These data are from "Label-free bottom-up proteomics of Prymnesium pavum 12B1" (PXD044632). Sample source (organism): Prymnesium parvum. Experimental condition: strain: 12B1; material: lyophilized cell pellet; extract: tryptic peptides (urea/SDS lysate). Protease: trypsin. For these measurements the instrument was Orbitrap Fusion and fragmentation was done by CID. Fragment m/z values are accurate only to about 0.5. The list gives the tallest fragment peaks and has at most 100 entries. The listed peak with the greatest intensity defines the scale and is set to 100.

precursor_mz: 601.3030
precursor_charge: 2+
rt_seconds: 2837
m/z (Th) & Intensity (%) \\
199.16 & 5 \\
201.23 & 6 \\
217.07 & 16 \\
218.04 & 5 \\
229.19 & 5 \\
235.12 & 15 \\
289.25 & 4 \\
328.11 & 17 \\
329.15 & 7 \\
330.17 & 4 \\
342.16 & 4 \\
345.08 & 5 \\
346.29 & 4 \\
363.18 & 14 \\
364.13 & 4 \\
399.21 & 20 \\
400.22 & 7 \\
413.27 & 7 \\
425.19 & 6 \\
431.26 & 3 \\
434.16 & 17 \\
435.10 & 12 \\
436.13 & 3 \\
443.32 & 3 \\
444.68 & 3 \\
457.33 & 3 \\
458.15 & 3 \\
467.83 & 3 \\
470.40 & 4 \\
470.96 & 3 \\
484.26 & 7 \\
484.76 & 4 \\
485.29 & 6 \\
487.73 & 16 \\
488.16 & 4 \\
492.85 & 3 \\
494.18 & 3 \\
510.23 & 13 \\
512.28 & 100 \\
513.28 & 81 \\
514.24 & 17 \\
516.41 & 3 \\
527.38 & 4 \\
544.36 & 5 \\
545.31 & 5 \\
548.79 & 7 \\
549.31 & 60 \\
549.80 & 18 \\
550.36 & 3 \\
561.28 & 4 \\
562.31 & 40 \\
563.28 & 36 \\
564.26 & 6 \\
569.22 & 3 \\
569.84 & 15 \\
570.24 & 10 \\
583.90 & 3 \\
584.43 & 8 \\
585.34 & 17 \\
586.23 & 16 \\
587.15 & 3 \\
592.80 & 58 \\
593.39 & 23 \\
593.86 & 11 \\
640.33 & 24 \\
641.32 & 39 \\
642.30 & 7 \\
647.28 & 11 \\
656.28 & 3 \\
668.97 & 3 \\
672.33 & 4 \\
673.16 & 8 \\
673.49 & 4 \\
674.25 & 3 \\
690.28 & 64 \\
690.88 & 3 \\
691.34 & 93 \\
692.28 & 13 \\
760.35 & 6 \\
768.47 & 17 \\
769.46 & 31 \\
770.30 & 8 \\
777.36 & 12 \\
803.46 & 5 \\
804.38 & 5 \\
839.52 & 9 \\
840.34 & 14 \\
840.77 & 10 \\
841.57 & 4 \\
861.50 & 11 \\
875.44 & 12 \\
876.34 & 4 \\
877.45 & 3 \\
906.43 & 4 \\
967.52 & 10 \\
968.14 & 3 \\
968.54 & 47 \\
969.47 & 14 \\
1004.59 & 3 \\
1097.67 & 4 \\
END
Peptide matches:
1. VVEAIQQAQES [0.99]
Mods: none; Formula: C50H84N14O20; Calculated mass: 1200.5986 Da; Cleavages seen: 8 of 10; Species: Prymnesium parvum; Residues the ladder does not order: E10-S11
Peak identities:
  235.12 y2
  363.18 y3
  434.16 y4
  562.31 y5
  690.28 y6
  803.46 y7
  199.16 b2
  328.11 b3
  399.21 b4
  512.28 b5
  640.33 b6
  768.47 b7
  839.52 b8
  967.52 b9
  217.07 y2-18
  345.08 y3-18
  672.33 y6-18
  494.18 b5-18
  364.13 y3 13C
  400.22 b4 13C